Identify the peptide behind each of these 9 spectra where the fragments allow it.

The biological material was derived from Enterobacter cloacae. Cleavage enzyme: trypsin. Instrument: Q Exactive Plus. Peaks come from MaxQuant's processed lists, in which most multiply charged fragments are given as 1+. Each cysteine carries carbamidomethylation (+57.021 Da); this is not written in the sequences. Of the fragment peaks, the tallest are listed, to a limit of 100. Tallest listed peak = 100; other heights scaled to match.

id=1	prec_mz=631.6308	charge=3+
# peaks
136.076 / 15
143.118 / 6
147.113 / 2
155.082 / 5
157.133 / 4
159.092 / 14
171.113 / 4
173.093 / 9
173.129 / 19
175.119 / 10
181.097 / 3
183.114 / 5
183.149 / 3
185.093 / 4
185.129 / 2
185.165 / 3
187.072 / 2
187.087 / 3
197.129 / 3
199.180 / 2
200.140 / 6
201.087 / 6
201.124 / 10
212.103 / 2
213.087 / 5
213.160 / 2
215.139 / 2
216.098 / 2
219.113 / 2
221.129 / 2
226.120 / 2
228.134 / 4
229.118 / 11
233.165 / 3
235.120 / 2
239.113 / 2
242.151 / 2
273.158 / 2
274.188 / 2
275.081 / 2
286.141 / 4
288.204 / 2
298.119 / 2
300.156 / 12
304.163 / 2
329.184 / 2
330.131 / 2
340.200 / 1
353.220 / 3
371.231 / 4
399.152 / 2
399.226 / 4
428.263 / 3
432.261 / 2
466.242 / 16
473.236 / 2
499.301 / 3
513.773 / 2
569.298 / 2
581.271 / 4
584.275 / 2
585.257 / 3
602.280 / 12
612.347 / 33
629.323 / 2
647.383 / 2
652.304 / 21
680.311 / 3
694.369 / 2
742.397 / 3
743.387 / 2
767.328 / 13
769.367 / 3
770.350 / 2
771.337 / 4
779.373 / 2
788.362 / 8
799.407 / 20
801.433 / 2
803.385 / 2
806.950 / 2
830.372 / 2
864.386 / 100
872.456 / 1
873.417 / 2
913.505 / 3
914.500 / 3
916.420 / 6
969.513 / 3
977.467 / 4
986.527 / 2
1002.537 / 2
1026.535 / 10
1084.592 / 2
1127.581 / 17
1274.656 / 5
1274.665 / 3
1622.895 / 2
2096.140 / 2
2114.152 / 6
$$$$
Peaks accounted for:
m/z 175.119: y1
m/z 466.242: y4
m/z 581.271: y5
m/z 652.304: y6
m/z 767.328: y7
m/z 864.386: y8
m/z 977.467: y9
m/z 273.158: b2
m/z 473.236: b4
m/z 602.280: b5
m/z 788.362: b6
m/z 916.420: b7
m/z 584.275: b5-H2O
m/z 585.257: b5-NH3
m/z 770.350: b6-H2O
m/z 771.337: b6-NH3
m/z 155.082: int(TA-H2O)
m/z 173.093: int(TA)
m/z 185.093: int(PD-CO)
m/z 187.072: int(DA)
m/z 201.087: int(AE)
m/z 213.087: int(PD)
m/z 242.151: int(QI)
m/z 330.131: int(AEE)
m/z 399.152: int(PDAD)
m/z 136.076: Y immonium
m/z 159.092: W immonium
Hits: {"K[Carbamyl]TAEEWQIPDADGYAR": "60%", "[Carbamyl]-KTAEEWQIPDADGYAR": "30%"}
The site of the modification is ambiguous.

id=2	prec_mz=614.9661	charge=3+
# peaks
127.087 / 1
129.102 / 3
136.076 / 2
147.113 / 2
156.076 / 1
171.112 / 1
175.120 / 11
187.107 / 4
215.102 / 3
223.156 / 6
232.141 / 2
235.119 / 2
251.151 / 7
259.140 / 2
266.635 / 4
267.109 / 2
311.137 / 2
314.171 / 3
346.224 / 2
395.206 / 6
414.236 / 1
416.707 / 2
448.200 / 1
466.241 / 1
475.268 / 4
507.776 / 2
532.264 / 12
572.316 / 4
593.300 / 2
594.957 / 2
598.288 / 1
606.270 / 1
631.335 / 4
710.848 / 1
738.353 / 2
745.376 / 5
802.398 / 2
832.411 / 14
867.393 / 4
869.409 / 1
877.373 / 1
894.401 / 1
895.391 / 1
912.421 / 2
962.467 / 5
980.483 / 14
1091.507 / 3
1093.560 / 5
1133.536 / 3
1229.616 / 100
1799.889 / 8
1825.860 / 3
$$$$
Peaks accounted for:
m/z 175.120: y1
m/z 232.141: y2
m/z 395.206: y3
m/z 532.264: y4
m/z 266.635: y4 2+
m/z 631.335: y5
m/z 745.376: y6
m/z 832.411: y7
m/z 416.707: y7 2+
m/z 466.241: y8 2+
m/z 1133.536: y10
m/z 710.848: y13 2+
m/z 912.421: b8
m/z 894.401: b8-H2O
m/z 895.391: b8-NH3
m/z 448.200: b8-NH3 2+
m/z 136.076: Y immonium
Hits: {"K[Carbamyl]NHSTVDSVSNVHYGR": "60%", "[Carbamyl]-KNHSTVDSVSNVHYGR": "25%"}
The site of the modification is ambiguous.

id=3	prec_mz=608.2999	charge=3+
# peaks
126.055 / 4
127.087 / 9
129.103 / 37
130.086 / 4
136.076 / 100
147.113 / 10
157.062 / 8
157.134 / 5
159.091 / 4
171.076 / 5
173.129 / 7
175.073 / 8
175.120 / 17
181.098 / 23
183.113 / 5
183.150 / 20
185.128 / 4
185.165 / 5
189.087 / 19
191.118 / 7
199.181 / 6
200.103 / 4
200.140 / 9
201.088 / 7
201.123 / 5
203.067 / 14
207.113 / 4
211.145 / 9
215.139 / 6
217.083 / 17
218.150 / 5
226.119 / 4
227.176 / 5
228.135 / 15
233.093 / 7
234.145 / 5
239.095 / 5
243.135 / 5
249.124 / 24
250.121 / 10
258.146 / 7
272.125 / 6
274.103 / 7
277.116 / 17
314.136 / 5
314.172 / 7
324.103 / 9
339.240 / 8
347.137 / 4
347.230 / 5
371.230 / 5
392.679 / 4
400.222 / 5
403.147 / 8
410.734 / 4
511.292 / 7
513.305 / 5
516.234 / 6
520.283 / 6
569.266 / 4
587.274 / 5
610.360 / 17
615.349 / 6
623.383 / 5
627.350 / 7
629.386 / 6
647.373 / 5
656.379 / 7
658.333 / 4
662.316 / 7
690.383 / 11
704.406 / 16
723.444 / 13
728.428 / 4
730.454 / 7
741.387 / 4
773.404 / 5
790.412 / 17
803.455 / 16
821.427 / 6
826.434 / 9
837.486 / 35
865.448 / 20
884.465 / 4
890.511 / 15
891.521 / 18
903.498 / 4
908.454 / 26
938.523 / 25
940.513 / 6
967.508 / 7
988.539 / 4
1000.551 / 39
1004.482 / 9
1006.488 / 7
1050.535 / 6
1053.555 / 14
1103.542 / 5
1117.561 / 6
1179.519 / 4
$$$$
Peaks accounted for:
m/z 147.113: y1
m/z 218.150: y2
m/z 690.383: y6
m/z 821.427: y7
m/z 908.454: y8
m/z 203.067: b2
m/z 274.103: b3
m/z 403.147: b4
m/z 516.234: b5
m/z 587.274: b6
m/z 129.103: y1-H2O
m/z 130.086: y1-NH3
m/z 200.140: y2-H2O
m/z 201.123: y2-NH3
m/z 400.222: y4-H2O
m/z 569.266: b6-H2O
m/z 175.073: a2
Hits: {"SDAELAQSISMTK[Carbamyl]AEAK": "40%"}

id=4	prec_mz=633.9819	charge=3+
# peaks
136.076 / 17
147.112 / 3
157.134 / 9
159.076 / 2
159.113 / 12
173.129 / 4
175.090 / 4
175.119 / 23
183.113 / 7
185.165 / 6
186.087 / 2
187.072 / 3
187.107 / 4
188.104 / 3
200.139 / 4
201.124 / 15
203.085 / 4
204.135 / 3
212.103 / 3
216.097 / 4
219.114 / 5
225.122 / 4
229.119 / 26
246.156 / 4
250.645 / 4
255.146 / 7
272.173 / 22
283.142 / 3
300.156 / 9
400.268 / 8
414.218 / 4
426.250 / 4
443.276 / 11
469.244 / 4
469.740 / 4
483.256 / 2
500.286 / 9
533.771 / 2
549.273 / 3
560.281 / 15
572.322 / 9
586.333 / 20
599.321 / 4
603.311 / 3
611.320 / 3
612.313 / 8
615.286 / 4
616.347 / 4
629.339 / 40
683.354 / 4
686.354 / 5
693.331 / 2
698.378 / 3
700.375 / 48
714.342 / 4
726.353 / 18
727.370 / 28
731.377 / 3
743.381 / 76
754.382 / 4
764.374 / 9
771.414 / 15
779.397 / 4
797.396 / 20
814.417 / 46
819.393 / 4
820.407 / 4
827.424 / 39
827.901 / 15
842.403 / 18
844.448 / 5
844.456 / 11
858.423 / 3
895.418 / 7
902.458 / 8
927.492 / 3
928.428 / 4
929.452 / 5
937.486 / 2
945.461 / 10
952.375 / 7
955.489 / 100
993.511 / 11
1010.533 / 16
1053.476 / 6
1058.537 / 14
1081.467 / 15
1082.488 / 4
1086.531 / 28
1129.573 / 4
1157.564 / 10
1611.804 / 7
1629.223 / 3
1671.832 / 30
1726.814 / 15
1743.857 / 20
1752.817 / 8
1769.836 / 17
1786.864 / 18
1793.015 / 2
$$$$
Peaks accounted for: none made
Hits: no confident match

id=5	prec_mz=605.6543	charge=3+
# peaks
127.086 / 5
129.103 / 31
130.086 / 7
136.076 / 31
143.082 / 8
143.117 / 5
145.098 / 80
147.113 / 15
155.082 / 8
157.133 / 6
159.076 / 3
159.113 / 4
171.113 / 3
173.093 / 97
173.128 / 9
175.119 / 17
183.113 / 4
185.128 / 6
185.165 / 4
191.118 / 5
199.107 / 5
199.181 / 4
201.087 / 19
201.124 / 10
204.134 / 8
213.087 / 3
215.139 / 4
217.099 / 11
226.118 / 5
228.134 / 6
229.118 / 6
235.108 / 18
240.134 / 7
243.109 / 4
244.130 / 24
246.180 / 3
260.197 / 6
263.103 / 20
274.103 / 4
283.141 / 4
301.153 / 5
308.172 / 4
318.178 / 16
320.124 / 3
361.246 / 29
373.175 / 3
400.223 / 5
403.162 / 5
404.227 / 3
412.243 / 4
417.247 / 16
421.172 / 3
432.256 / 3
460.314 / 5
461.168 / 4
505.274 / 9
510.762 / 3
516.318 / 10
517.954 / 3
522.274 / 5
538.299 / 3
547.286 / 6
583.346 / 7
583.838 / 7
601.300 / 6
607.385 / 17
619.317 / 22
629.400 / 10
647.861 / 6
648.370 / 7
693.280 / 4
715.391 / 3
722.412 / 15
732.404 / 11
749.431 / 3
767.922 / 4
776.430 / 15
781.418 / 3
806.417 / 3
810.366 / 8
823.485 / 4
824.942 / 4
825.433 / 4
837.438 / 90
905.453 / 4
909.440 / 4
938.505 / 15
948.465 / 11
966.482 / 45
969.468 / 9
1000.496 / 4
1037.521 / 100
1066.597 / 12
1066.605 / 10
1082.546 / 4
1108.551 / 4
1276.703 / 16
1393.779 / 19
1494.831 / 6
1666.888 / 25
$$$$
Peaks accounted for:
m/z 147.113: y1
m/z 204.134: y2
m/z 318.178: y3
m/z 417.247: y4
m/z 516.318: y5
m/z 629.400: y6
m/z 823.485: y8
m/z 412.243: y8 2+
m/z 938.505: y9
m/z 1066.597: y10
m/z 583.346: y11 2+
m/z 647.861: y12 2+
m/z 1393.779: y13
m/z 1494.831: y14
m/z 776.430: y15 2+
m/z 517.954: y15 3+
m/z 1666.888: y16
m/z 263.103: b2
m/z 320.124: b3
m/z 421.172: b4
m/z 129.103: y1-H2O
m/z 130.086: y1-NH3
m/z 301.153: y3-NH3
m/z 400.223: y4-NH3
m/z 749.431: y7-NH3
m/z 1276.703: y12-H2O
m/z 767.922: y15-NH3 2+
m/z 824.942: y16-H2O 2+
m/z 403.162: b4-H2O
m/z 235.108: a2
m/z 274.103: int(DGT)
m/z 308.172: int(GHL)
m/z 373.175: int(DGTV)
m/z 583.838: y11 2+ isotope
m/z 648.370: y12 2+ isotope
m/z 825.433: y16-H2O 2+ isotope
Hits: {"FDGTVEVKDGHLVVNGK picked at isotope +1": "99%"}

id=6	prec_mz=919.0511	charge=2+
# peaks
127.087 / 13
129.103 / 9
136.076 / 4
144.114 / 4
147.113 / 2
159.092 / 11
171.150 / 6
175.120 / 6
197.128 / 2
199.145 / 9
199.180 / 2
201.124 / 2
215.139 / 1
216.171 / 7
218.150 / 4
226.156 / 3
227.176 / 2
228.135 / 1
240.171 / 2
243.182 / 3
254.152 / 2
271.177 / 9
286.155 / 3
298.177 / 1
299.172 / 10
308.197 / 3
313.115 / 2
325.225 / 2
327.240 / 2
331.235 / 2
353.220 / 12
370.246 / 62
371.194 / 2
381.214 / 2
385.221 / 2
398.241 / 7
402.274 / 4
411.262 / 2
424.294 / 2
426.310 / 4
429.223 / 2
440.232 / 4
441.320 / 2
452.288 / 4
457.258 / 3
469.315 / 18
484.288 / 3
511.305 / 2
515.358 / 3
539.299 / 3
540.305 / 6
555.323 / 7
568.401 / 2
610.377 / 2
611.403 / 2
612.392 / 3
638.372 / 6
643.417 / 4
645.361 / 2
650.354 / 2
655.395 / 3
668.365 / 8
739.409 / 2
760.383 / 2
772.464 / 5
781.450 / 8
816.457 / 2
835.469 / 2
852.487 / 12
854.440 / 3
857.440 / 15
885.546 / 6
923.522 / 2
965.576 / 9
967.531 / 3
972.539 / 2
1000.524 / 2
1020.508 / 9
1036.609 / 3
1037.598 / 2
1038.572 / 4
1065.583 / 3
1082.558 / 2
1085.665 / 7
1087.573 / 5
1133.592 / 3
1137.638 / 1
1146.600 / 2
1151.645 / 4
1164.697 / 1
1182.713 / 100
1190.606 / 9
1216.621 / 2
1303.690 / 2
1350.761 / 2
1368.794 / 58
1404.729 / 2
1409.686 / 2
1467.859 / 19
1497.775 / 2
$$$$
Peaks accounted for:
m/z 147.113: y1
m/z 218.150: y2
m/z 331.235: y3
m/z 402.274: y4
m/z 515.358: y5
m/z 643.417: y6
m/z 772.464: y7
m/z 885.546: y8
m/z 1085.665: y10
m/z 1182.713: y11
m/z 1368.794: y12
m/z 1467.859: y13
m/z 199.145: b2
m/z 370.246: b3
m/z 469.315: b4
m/z 655.395: b5
m/z 129.103: y1-H2O
m/z 201.124: y2-NH3
m/z 1164.697: y11-H2O
m/z 353.220: b3-NH3
m/z 452.288: b4-NH3
m/z 638.372: b5-NH3
m/z 171.150: a2
m/z 441.320: a4
m/z 199.180: int(IL-CO)
m/z 227.176: int(IL)
m/z 243.182: int(VK[Carbamyl]-CO)
m/z 271.177: int(VK[Carbamyl])
m/z 286.155: int(VW)
m/z 298.177: int(PSI)
m/z 371.194: int(LEQ)
m/z 411.262: int(PSIL)
m/z 457.258: int(K[Carbamyl]VW)
m/z 540.305: int(PSILE)
m/z 668.365: int(PSILEQ)
m/z 159.092: W immonium
Hits: {"VVK[Carbamyl]VWPSILEQIAIAK": "90%"}

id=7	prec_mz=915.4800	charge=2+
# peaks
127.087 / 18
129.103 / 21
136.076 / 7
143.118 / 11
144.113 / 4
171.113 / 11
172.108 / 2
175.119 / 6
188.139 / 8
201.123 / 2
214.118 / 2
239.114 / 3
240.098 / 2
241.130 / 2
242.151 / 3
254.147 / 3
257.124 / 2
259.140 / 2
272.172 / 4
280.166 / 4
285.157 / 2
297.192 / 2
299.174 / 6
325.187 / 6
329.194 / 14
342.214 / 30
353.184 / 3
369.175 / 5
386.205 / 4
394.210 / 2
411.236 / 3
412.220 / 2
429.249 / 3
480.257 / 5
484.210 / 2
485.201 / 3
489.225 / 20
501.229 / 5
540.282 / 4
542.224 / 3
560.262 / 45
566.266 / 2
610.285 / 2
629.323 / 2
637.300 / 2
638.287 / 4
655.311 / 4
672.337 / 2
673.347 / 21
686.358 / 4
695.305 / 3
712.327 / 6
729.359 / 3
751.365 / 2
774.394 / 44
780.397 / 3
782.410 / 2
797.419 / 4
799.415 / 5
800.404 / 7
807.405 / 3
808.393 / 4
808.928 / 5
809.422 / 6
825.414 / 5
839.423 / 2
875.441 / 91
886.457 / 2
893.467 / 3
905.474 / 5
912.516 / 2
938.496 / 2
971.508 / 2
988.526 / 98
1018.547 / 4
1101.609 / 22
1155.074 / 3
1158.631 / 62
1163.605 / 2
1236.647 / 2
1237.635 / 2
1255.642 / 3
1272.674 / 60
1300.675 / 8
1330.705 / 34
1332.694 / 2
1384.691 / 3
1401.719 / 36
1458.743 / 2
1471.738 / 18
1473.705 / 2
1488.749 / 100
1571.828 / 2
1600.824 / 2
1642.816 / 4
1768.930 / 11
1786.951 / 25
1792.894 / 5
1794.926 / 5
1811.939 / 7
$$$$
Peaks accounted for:
m/z 175.119: y1
m/z 272.172: y2
m/z 329.194: y3
m/z 489.225: y4
m/z 560.262: y5
m/z 673.347: y6
m/z 774.394: y7
m/z 875.441: y8
m/z 988.526: y9
m/z 1101.609: y10
m/z 1158.631: y11
m/z 1272.674: y12
m/z 1401.719: y13
m/z 1488.749: y14
m/z 171.113: b2
m/z 342.214: b3
m/z 429.249: b4
m/z 672.337: b6
m/z 729.359: b7
m/z 971.508: y9-NH3
m/z 1255.642: y12-NH3
m/z 1384.691: y13-NH3
m/z 1642.816: y15-NH3
m/z 325.187: b3-NH3
m/z 411.236: b4-H2O
m/z 412.220: b4-NH3
m/z 540.282: b5-H2O
m/z 655.311: b6-NH3
m/z 712.327: b7-NH3
m/z 825.414: b8-NH3
m/z 938.496: b9-NH3
m/z 143.118: a2
m/z 241.130: int(K[Carbamyl]S-H2O)
m/z 259.140: int(K[Carbamyl]S)
m/z 285.157: int(NGL)
Hits: {"AVK[Carbamyl]SENGLLTTIACGPR": "85%"}

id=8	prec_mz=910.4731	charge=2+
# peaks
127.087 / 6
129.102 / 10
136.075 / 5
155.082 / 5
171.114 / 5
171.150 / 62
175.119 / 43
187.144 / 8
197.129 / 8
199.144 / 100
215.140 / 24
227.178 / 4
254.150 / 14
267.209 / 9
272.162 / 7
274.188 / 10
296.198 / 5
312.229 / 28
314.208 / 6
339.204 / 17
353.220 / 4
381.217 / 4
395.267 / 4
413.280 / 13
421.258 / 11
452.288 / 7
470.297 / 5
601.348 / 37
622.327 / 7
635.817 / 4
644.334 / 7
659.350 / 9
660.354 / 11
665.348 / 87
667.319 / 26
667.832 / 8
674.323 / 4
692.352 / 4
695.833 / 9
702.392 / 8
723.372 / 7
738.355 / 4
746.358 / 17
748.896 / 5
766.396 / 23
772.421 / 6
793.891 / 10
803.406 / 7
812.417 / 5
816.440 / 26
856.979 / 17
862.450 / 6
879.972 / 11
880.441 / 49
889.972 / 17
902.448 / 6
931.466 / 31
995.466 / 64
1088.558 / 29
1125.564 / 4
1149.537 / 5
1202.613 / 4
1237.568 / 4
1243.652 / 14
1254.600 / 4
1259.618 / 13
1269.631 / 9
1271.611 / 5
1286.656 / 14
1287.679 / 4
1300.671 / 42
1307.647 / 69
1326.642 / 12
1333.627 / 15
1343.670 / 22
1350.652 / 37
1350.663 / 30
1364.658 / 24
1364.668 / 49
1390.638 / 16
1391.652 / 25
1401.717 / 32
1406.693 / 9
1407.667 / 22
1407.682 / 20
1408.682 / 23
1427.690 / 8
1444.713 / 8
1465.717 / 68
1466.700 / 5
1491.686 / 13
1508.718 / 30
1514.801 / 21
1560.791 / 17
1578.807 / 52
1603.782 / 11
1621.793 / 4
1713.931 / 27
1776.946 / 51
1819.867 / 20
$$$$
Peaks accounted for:
m/z 175.119: y1
m/z 274.188: y2
m/z 421.258: y3
m/z 665.348: y5
m/z 766.396: y6
m/z 880.441: y7
m/z 995.466: y8
m/z 1350.652: y11
m/z 1407.667: y12
m/z 1508.718: y13
m/z 1621.793: y14
m/z 199.144: b2
m/z 312.229: b3
m/z 413.280: b4
m/z 470.297: b5
m/z 601.348: y5-CH4SO
m/z 702.392: y6-CH4SO
m/z 816.440: y7-CH4SO
m/z 931.466: y8-CH4SO
m/z 1149.537: y9-NH3
m/z 1286.656: y11-CH4SO
m/z 1333.627: y11-NH3
m/z 667.319: y11-NH3 2+
m/z 1343.670: y12-CH4SO
m/z 1390.638: y12-NH3
m/z 695.833: y12-NH3 2+
m/z 1444.713: y13-CH4SO
m/z 1491.686: y13-NH3
m/z 746.358: y13-NH3 2+
m/z 1603.782: y14-H2O
m/z 395.267: b4-H2O
m/z 452.288: b5-H2O
m/z 171.150: a2
m/z 254.150: int(LTG-H2O)
m/z 272.162: int(LTG)
m/z 296.198: int(VLT-H2O)
m/z 314.208: int(VLT)
m/z 667.832: y11-NH3 2+ isotope
m/z 1287.679: y11-CH4SO isotope
m/z 1391.652: y12-NH3 isotope
m/z 1408.682: y12 isotope
Hits: {"VVLTGPSK[Carbamyl]DNTPM[Oxidation]FVR": "90%"}

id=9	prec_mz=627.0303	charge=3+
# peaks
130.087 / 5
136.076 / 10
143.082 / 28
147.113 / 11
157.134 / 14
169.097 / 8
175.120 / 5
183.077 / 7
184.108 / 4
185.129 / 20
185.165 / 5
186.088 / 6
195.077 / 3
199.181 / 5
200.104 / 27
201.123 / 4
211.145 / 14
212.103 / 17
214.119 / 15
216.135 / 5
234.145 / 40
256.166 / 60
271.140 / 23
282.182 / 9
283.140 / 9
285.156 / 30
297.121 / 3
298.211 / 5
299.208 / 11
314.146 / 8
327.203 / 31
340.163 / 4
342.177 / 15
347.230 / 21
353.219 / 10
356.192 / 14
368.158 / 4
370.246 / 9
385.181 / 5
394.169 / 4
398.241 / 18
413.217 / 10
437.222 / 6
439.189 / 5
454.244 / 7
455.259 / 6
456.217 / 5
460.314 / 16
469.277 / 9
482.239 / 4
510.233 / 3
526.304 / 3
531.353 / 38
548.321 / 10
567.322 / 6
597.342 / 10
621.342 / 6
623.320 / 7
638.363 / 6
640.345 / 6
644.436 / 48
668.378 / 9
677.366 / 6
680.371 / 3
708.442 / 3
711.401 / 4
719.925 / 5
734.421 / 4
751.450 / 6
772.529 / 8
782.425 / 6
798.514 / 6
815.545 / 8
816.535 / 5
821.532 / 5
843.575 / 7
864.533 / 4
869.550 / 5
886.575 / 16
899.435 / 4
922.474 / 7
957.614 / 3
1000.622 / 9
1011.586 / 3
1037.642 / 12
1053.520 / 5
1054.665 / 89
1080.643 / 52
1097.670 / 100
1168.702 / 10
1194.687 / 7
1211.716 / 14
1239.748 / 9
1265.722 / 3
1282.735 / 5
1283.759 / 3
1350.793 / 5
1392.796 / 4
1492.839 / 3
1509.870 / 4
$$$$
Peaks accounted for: none made
Hits: no reliable match